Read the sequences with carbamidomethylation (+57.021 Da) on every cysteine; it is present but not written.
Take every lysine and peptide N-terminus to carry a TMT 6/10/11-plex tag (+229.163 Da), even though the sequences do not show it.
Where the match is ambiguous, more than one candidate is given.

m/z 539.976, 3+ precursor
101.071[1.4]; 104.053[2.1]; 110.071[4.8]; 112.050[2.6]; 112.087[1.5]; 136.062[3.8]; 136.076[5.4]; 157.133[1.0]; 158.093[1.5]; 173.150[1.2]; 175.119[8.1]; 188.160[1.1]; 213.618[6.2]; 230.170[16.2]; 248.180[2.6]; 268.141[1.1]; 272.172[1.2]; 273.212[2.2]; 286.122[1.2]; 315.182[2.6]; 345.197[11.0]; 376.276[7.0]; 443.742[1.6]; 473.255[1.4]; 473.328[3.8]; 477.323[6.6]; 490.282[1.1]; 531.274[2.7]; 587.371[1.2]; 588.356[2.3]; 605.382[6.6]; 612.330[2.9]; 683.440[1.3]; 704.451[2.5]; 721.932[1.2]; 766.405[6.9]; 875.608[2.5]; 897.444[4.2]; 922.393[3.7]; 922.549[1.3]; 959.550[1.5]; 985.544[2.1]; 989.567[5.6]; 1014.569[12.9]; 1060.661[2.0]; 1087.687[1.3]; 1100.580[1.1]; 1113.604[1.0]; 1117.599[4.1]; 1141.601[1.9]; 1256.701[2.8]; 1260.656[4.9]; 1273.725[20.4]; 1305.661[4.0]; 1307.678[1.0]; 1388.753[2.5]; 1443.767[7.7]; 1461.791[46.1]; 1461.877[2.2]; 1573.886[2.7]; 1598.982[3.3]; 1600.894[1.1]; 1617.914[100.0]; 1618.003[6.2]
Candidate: DQRPGMVQTK 99%
Elemental formula: C63[13C]8H122N18[15N]2O20S
Explained intensity: 55%
Bonds covered: 7 of 9
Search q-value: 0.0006
Protein: Receptor-type tyrosine-protein phosphatase N2 (PTPRN2, Q92932)
Neutral mass: 1616.906 Da
Order not shown by the fragments: P4-M6
Fragment matches:
101.071 imm(Q)
104.053 imm(M)
112.087 imm(R-NH3)
230.170 intact tag
286.122 internal-PGM
315.182 b3^2
345.197 b1
376.276 y1
473.255 b2
477.323 y2
587.371 y3-H2O
588.356 y3-NH3
605.382 y3
612.330 b3-NH3
704.451 y4
766.405 b5-NH3
897.444 b6-NH3
989.567 y7
1113.604 a8
1141.601 b8
1256.701 y9-NH3
1273.725 y9
1617.914 precursor

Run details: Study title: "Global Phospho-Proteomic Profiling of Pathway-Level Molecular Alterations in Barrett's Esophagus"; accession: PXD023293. Sampled organism(s): Homo sapiens. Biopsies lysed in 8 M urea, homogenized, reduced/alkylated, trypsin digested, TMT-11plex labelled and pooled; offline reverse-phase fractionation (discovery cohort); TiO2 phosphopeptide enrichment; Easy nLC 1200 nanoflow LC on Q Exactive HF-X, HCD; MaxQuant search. Experimental condition: material: esophageal biopsy; multiplexed: Barrett's esophagus, paired adjacent normal and non-Barrett's control biopsies. For digestion, trypsin was used. Data acquired on Q Exactive HF-X. Fragments with a clear isotope pattern were recalculated as singly charged ions.